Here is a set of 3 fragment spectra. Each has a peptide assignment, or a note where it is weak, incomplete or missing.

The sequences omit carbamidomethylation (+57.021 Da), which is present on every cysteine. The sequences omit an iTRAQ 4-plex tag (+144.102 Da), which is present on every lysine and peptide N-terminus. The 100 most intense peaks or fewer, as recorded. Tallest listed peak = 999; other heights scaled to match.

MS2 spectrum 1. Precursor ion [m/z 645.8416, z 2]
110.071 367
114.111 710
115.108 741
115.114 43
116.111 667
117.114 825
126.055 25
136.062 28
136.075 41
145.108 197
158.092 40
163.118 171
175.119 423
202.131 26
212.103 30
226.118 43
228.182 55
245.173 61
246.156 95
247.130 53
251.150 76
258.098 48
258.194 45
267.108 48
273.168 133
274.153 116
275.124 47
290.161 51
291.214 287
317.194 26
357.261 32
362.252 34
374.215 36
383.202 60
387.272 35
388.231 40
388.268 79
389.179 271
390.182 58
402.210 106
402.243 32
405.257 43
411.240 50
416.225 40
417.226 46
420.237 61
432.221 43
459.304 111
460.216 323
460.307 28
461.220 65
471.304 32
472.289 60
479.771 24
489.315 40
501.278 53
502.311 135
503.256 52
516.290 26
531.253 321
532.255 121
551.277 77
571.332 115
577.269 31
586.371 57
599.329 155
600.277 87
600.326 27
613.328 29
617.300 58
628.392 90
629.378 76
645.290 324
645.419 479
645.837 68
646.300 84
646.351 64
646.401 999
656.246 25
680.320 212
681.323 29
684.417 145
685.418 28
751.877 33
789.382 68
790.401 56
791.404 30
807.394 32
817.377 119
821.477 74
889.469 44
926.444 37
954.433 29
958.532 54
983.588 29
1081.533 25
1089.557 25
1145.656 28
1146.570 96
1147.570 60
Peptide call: GAEVTTSTPQR, 99%
Modifications: only the fixed ones
From protein: Isoform 7 of Septin-4 (Septin4, P28661-7)
Organism: Mus musculus
Precursor neutral mass: 1289.669 Da
Peak assignments:
y(1)	175.119
y(8)	889.469
y(10)	1089.557
b(1)	202.131
b(2)	273.168
b(3)	402.210
b(4)	501.278
b(7)	790.401
y(1)-17	158.092
y(3)-17	383.202
a(2)	245.173
a(3)	374.215
precursor^2+	645.837
intact tag	145.108
reporter ion	114.111
reporter ion	115.108
reporter ion	115.114
reporter ion	116.111
reporter ion	117.114
b(7) iso1	791.404

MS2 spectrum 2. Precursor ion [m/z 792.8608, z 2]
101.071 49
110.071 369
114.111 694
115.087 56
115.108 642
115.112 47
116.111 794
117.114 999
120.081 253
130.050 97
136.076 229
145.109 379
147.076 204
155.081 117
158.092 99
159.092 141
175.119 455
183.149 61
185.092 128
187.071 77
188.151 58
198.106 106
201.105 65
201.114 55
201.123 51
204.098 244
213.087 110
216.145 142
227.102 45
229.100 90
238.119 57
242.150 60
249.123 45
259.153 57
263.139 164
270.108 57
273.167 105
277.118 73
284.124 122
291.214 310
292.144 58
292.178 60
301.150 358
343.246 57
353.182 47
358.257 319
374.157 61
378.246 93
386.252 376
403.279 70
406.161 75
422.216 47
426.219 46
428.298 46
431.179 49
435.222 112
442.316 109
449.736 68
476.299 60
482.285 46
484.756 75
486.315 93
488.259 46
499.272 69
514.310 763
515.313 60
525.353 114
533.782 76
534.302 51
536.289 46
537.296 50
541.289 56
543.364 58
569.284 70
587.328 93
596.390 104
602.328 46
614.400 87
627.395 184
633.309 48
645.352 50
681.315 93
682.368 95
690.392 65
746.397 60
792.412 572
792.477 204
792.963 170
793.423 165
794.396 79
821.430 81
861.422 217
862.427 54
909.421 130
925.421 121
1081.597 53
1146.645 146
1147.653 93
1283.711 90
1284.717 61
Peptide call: MFGSNLDLM[Oxidation]DPGQ, 60% or M[Oxidation]FGSNLDLMDPGQ, 30%
The site of the modification is ambiguous.
From protein: cAMP-dependent protein kinase type II-alpha regulatory subunit (Prkar2a, P12367)
Organism: Mus musculus
Precursor neutral mass: 1583.707 Da
Peak assignments, assuming the first:
y(1)	147.076
y(2)	204.098
y(3)	301.150
b(5)	681.315
b(7)	909.421
y(1)-17	130.050
y(2)-17	187.071
y(3)-17	284.124
Q immonium	101.071
F immonium	120.081
intact tag	145.109
reporter ion	114.111
reporter ion	115.108
reporter ion	115.112
reporter ion	116.111
reporter ion	117.114

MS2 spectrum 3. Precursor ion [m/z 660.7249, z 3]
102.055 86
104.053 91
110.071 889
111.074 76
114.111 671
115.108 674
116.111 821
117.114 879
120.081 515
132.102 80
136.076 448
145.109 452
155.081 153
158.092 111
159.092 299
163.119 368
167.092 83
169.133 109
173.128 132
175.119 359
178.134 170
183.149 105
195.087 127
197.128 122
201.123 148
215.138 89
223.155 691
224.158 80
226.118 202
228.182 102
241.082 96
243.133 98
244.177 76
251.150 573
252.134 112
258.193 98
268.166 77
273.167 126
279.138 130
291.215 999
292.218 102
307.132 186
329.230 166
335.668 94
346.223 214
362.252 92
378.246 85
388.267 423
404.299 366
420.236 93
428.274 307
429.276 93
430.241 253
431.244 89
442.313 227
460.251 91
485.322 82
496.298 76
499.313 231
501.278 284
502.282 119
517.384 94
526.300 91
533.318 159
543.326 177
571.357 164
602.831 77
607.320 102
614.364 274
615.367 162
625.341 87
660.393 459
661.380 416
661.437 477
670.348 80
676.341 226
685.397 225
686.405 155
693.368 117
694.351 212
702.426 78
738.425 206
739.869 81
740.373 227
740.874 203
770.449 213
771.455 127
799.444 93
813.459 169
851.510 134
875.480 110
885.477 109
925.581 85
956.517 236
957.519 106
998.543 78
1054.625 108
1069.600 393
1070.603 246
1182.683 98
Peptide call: IALENQLEQLRPVTVL, 90%
Modifications: only the fixed ones
From protein: RalBP1-associated Eps domain-containing protein 2 (Reps2, Q80XA6)
Organism: Mus musculus
Precursor neutral mass: 1979.153 Da
Peak assignments:
y(1)	132.102
y(8)	925.581
y(9)	1054.625
b(1)	258.193
b(2)	329.230
b(3)	442.313
b(4)	571.357
b(5)	685.397
b(6)	813.459
E immonium	102.055
intact tag	145.109
reporter ion	114.111
reporter ion	115.108
reporter ion	116.111
reporter ion	117.114
b(5) iso1	686.405

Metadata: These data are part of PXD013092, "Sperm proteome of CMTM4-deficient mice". Species of origin: Mus musculus. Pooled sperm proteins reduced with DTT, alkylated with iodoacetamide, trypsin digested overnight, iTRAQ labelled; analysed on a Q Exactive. Recorded for this sample: material: sperm; itraq mix: Cmtm4 knockout and wild type. Proteolytic enzyme: trypsin. The peptides were measured on Q Exactive.